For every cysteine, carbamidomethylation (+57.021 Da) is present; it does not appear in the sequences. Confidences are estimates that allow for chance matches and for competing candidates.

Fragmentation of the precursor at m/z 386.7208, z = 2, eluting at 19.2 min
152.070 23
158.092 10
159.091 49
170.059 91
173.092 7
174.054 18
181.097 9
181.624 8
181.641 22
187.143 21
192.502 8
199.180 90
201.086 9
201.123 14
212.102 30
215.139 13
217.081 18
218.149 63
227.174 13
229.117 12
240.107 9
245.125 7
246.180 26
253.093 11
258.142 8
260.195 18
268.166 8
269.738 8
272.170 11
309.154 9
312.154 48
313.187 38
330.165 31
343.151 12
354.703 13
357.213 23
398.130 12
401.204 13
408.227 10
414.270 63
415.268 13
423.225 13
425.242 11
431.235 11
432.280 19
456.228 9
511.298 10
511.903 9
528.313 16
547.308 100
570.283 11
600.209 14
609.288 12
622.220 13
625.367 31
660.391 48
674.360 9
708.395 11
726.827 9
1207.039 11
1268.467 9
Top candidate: FPNPVAK (very high)
Molecular formula: C37H57N9O9 | Mass error: -1.1 ppm | Explained intensity: 19%
Annotated peaks: y2-NH3 at 201.12, y2 at 218.15, b2 at 245.13, y6²⁺ at 313.19, y4 at 414.27, b4 at 456.23, y5 at 528.31, y6 at 625.37

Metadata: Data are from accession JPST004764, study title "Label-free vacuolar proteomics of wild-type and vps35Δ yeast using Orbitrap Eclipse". The sample was sourced from Saccharomyces cerevisiae. Vacuole isolation from stationary-phase cells; digestion with the Preomics iST kit; label-free DDA on an Orbitrap Eclipse with FAIMS (-45/-65 V); Proteome Discoverer search against UniProt yeast, 1% FDR. The sample: strain: BY4741; material: isolated vacuoles; genotype: wild type; time: stationary phase. Proteins were subjected to digestion with trypsin. For these measurements the instrument was Orbitrap Eclipse and fragmentation was done by HCD.